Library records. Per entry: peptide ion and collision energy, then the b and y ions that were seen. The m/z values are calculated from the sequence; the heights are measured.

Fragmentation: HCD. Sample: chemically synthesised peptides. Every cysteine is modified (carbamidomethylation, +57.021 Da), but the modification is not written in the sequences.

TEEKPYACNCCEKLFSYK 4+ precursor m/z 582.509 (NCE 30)
147.11 31 y1
231.10 40 b2
310.18 6 y2
360.14 4 b3
397.21 13 y3
503.55 5 y11 3+
537.77 6 y8 2+
544.28 13 y4
613.93 26 y14 3+
617.78 6 y9 2+
656.63 16 y15 3+
674.80 15 y10 2+
699.65 21 y16 3+
742.66 17 y17 3+
754.82 23 y11 2+
790.34 27 y12 2+
819.39 6 b7
871.87 14 y13 2+
920.40 100 y14 2+
1009.43 10 b16 2+

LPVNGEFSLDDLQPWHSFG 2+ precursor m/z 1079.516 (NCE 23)
211.14 16 b2
424.26 13 b4
447.20 15 y4
610.32 15 b6
730.33 100 y6
757.39 14 b7
924.95 38 b16 2+
968.47 20 b17 2+
971.47 11 y8
1022.97 21 y18 2+
1072.53 19 b10
1086.50 17 y9
1187.56 20 b11
1401.64 21 y12
1428.70 48 b13
1548.71 14 y13
1848.82 17 y16

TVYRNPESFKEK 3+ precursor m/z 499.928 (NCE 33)
147.11 8 y1
201.12 14 b2
276.16 11 y2
317.67 1 b5 2+
319.68 1 y5 2+
366.20 1 b6 2+
404.25 8 y3
432.73 5 y7 2+
474.23 2 b8 2+
520.29 4 b4
551.32 5 y4
567.80 7 y9 2+
634.33 21 b5
638.35 24 y5
649.33 100 y10 2+
676.34 1 b11 2+
698.86 14 y11 2+
767.39 4 y6
860.43 2 b7
864.45 4 y7
947.46 1 b8
978.49 2 y8
1094.53 1 b9

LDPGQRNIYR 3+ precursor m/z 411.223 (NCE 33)
175.12 8 y1
229.12 7 b2
338.18 2 y2
361.21 1 y5 2+
425.24 4 y6 2+
451.27 1 y3
453.75 23 y7 2+
502.28 100 y8 2+
559.79 3 y9 2+
565.31 2 y4

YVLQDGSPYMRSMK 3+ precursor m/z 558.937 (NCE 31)
147.11 30 y1
263.14 34 b2
278.15 2 y2
365.19 2 y3
456.73 19 y7 2+
521.29 5 y4
528.75 19 y9 2+
586.27 26 y10 2+
650.29 29 y11 2+
652.33 9 y5
706.84 100 y12 2+
756.37 20 y13 2+
815.39 5 y6
912.44 36 y7
999.48 2 y8
1056.50 14 y9
1154.52 2 b10
1171.52 21 y10